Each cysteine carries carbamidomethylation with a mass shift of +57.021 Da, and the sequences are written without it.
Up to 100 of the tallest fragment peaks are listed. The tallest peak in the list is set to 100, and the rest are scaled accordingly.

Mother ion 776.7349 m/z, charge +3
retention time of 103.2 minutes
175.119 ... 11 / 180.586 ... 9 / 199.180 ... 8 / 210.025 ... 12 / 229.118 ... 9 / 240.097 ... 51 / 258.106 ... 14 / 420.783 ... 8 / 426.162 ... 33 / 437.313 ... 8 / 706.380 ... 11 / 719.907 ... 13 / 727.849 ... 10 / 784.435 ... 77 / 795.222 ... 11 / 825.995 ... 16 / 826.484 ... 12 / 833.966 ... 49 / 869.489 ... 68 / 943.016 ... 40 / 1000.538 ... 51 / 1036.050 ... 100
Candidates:
1. EQADFAVEALAKATYERLFR, probability 90%
Mods: none; Chemical formula: C105H162N28O32; Mass error: -3.5 ppm; Intensity explained: 83%; Neutral mass: 2327.183 Da
Ion assignments: y_1 175.12, y_12++ 719.91, y_13++ 784.44, y_14++ 833.97, y_15++ 869.49, y_16++ 943.02, y_17++ 1000.54, y_18++ 1036.05, b_2 258.11, b_2-H2O 240.10, b_4-H2O 426.16, internal VE 229.12

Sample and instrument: The sample was obtained from Homo sapiens. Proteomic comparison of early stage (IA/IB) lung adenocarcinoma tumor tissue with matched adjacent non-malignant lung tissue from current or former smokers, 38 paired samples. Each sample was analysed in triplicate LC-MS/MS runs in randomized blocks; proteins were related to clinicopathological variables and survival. Sample details: material: lung tissue; clinical group: adjacent non-malignant lung tissue; method: nanoLC-MS/MS, Q Exactive Plus, data-dependent, label-free. Digestion protease: trypsin. These are HCD spectra.